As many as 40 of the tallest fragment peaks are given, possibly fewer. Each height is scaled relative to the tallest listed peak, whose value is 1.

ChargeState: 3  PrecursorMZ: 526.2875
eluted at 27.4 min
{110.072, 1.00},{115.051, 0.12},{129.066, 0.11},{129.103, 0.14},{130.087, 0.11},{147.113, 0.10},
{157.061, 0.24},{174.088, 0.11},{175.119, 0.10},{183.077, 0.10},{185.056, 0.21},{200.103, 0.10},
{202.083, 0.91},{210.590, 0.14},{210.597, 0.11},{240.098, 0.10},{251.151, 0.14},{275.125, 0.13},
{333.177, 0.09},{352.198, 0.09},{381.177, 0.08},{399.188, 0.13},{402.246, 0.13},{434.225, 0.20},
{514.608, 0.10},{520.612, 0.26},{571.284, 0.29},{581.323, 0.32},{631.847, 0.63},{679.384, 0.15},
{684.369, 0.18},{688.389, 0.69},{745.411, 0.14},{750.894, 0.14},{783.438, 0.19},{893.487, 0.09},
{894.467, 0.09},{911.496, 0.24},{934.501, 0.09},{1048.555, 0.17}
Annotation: 110.072 (immonium H); 129.103 (y1-H2O); 130.087 (y1-NH3); 147.113 (y1); 174.088 (a2); 185.056 (b2-NH3); 202.083 (b2); 251.151 (int IH); 333.177 (y3); 352.198 (int TIH); 399.188 (b4-NH3); 434.225 (y4); 520.612 (precursor-NH3(3+)); 571.284 (y5); 581.323 (y10(2+)); 631.847 (y11(2+)); 679.384 (y12-H2O(2+)); 684.369 (y6); 688.389 (y12(2+)); 745.411 (y13(2+)); 783.438 (y7); 893.487 (b8); 894.467 (y8-NH3); 911.496 (y8); 1048.555 (y9)
Best candidate: SNLTIHQVIHTGEK - 99%
Modified residues: none
Chemical formula: C68H113N21O22
Theoretical neutral mass: 1575.8369 Da
Mass error: +2.4 ppm
Matched intensity: 79%
Bonds covered: 12 of 13
Neutral mass: 1575.841 Da
Order not fixed by the main ion series: G12-E13

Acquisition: organism=Homo sapiens. Conditions of this sample: strain: U2OS; material: cells; method: Q Exactive HF; fraction: F4. The protein sample was treated with trypsin for digestion. Peptide fragmentation: HCD.